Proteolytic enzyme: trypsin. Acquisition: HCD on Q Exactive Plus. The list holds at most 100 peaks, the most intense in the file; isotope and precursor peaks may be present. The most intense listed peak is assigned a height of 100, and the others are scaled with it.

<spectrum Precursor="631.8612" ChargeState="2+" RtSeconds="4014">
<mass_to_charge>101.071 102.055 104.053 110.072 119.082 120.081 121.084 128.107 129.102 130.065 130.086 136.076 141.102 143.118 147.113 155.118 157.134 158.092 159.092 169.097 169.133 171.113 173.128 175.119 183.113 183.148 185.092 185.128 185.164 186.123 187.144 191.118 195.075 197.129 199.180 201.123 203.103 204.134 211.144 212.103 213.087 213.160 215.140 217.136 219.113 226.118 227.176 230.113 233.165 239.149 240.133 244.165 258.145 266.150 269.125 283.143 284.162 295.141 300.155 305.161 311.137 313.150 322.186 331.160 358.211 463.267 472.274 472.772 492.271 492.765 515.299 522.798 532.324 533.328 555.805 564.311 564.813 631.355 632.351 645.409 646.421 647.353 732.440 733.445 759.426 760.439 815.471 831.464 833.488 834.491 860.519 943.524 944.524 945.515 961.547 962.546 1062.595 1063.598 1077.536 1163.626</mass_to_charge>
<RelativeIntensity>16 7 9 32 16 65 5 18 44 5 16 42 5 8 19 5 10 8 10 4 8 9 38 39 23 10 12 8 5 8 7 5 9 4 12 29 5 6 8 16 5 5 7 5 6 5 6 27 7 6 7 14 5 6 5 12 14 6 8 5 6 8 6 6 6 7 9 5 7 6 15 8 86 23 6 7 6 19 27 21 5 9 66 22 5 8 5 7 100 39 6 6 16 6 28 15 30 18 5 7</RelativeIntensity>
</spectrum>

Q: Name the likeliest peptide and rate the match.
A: VTTQTSLPLFR [99%]

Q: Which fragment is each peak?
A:
  101.071 immonium Q
  120.081 immonium F
  121.084 immonium F M+1
  158.092 y1-NH3
  173.128 a2
  175.119 y1
  183.113 b2-H2O
  183.148 internal LP-CO
  185.092 internal TT-H2O
  201.123 b2
  203.103 internal TT
  211.144 internal LP
  212.103 internal TQ-H2O
  230.113 internal TQ
  284.162 b3-H2O
  305.161 y2-NH3
  313.150 internal TTQ-H2O
  322.186 y2
  331.160 internal TTQ
  358.211 y6-NH3++
  472.274 y8-H2O++
  472.772 y8-H2O++ M+1
  515.299 y4-NH3
  522.798 y9-H2O++
  532.324 y4
  533.328 y4 M+1
  645.409 y5
  732.440 y6
  733.445 y6 M+1
  815.471 y7-H2O
  833.488 y7
  834.491 y7 M+1
  944.524 y8-NH3
  961.547 y8
  962.546 y8 M+1
  1062.595 y9
  1063.598 y9 M+1

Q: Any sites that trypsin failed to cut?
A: None.

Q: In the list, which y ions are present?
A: y1, y2, y4, y5, y6, y7, y8 and y9.

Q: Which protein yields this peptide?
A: Sorting nexin-1 (SNX1, Q13596), residues 167 to 177.

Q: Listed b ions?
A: b2.